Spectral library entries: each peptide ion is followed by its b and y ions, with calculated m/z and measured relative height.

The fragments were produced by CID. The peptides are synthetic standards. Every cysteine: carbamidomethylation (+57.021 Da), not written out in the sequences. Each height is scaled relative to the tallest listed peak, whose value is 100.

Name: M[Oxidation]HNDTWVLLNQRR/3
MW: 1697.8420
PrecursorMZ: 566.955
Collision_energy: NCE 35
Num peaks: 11
285.102 7 b2
399.145 1 b3
400.248 1 y6++
449.783 2 y7++
514.171 2 b4
542.822 2 y8++
593.346 16 y9++
650.860 19 y10++
707.881 100 y11++
762.872 2 b12++
776.411 19 y12++

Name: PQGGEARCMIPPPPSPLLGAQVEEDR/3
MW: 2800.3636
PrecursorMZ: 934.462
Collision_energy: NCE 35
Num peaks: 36
494.210 1 b9++
550.752 4 b10++
599.279 3 b11++
647.805 5 b12++
657.338 1 y12++
696.342 4 b7
744.858 2 b14++
754.391 7 y14++
775.358 1 y6
788.374 4 b15++
802.918 4 y15++
836.900 1 b16++
846.395 2 y7
851.444 100 y16++
893.442 3 b17++
903.417 6 y8
907.986 4 y17++
949.984 2 b18++
978.495 1 b19++
987.414 1 b9
1014.014 1 b20++
1078.043 2 b21++
1100.498 42 b10
1127.577 2 b22++
1131.572 2 y20++
1197.550 2 b11
1226.638 2 y11
1231.612 2 y22++
1256.620 1 b24++
1288.633 6 y24++
1294.603 2 b12
1313.670 1 y12
1410.722 2 y13
1507.775 3 y14
1604.828 2 y15
1701.881 2 y16

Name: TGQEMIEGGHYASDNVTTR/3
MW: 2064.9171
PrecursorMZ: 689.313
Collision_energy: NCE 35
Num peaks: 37
276.167 1 y2
287.135 6 b3
353.180 2 y6++
377.214 7 y3
416.178 9 b4
432.215 2 y8++
476.283 3 y4
513.746 4 y9++
520.727 4 b10++
547.218 10 b5
582.276 9 y10++
590.326 15 y5
602.259 8 b11++
610.786 10 y11++
637.777 12 b12++
639.297 55 y12++
660.302 15 b6
681.293 3 b13++
703.818 47 y13++
705.353 9 y6
738.807 3 b14++
760.360 75 y14++
789.345 8 b7
792.385 23 y7
795.828 4 b15++
825.881 77 y15++
845.362 6 b16++
846.366 5 b8
863.422 14 y8
890.402 100 y16++
895.886 2 b17++
903.388 4 b9
946.410 15 b18++
954.431 14 y17++
982.942 13 y18++
1026.485 8 y9
1040.447 2 b10

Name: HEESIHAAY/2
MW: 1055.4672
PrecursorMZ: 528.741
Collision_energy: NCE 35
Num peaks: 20
182.081 7 y1
253.118 4 y2
267.109 6 b2
298.637 1 b5++
324.155 2 y3
331.169 9 y6++
367.167 51 b6++
396.151 3 b3
402.685 92 b7++
438.204 100 b8++
460.211 14 y8++
461.214 9 y4
483.183 5 b4
574.298 3 y5
596.267 10 b5
661.330 5 y6
733.326 13 b6
790.373 8 y7
804.363 5 b7
919.416 5 y8

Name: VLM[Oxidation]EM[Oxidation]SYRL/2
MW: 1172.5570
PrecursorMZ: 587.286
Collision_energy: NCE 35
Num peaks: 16
213.160 11 b2
288.203 17 y2
360.195 11 b3
451.266 12 y3
481.210 97 y7++
489.238 20 b4
521.738 100 b8++
538.298 63 y4
636.273 10 b5
685.334 17 y5
723.305 4 b6
814.376 45 y6
886.369 8 b7
961.412 47 y7
1042.470 2 b8
1074.496 2 y8